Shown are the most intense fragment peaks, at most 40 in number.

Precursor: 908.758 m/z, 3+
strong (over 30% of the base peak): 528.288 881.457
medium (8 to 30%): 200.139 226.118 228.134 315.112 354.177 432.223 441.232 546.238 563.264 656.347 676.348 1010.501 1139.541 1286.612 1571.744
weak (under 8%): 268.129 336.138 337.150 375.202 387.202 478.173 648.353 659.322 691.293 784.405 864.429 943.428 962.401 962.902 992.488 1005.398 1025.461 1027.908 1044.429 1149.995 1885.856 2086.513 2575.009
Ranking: {"[+57.0215]-GIFGMIYPGC[+57.0215]PSTFEEPQQPQQR": "70%", "something unlisted": "30%"}
Assigned peaks:
528.29	y4
656.35	y5
784.41	y6
881.46	y7
441.23	y7²⁺
1010.50	y8
1139.54	y9
1286.61	y10
1571.74	y13
1885.86	y16
943.43	y16²⁺
228.13	b2
375.20	b3
432.22	b4
563.26	b5
676.35	b6
864.43	y7-NH3
992.49	y8-H2O
200.14	a2
648.35	a6
226.12	int(PQ)
315.11	int(PGC[+57.0215])
336.14	int(FGM)
354.18	int(PQQ)
478.17	int(YPGC[+57.0215])
691.29	int(PSTFEE)

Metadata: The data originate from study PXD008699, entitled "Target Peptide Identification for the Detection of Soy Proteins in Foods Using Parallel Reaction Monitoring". Species sampled: Glycine max. Digestion enzyme: trypsin. Spectra were acquired by HCD fragmentation; the instrument was Q Exactive.